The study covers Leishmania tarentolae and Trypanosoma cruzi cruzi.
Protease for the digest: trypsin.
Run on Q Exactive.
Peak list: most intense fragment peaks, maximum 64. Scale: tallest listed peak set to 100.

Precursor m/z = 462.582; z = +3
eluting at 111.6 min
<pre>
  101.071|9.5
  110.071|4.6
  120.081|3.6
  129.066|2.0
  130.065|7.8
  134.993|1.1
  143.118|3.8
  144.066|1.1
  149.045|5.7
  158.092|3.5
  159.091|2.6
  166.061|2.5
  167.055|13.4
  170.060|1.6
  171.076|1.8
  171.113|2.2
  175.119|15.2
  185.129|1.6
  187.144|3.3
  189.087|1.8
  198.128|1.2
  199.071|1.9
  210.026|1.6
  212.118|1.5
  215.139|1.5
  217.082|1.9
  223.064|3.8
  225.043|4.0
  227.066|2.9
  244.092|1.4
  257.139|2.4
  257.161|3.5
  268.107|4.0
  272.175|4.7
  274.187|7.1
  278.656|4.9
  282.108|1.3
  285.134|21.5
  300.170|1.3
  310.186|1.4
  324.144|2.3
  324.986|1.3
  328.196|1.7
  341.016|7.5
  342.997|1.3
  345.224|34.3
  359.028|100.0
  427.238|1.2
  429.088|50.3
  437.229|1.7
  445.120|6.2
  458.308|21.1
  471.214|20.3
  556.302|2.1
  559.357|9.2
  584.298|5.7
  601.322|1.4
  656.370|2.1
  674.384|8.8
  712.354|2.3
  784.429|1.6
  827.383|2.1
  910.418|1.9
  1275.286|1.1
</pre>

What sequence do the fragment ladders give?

In neutral form, the 3+ precursor at m/z 462.582 has a mass of 1384.724 Da.

y series, C-terminal end first, starting from the mass of water plus a proton (19.018):
y1 175.119: +156.101 = R
y2 274.187: +99.068 = V
y3 345.224: +71.037 = A
y4 458.308: +113.084 = L/I
y5 559.357: +101.049 = T
y6 674.384: +115.027 = D
MH+ exceeds the last y ion by 711.35, corresponding to a gap that this step does not resolve

b series, read from the N-terminus, starting from a proton (1.007):
b2 285.134: +284.127 = tentatively F + H, order unknown
b3 471.214: +186.080 = W
b4 584.298: +113.084 = L/I
b5 712.354: +128.056 = Q
b6 827.383: +115.029 = D

That gives [284.127]WLQDTLAVR; these steps do not settle the rest. Mass does not tell L from I, so L stands for either.

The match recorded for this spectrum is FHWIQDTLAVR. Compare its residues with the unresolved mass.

284.127 = FH (calculated 284.127)
Calculated mass 1384.725 Da; observed 1384.724 Da.

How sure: firm
Fragment assignments:
175.119,y(1)
274.187,y(2)
345.224,y(3)
458.308,y(4)
559.357,y(5)
674.384,y(6)
285.134,b(2)
471.214,b(3)
584.298,b(4)
712.354,b(5)
827.383,b(6)
158.092,y(1)-NH3
257.161,y(2)-NH3
328.196,y(3)-NH3
656.370,y(6)-H2O
784.429,y(7)-H2O
910.418,b(7)-H2O
257.139,a(2)
556.302,a(4)
437.229,internal HWI
101.071,imm Q
110.071,imm H
120.081,imm F
159.091,imm W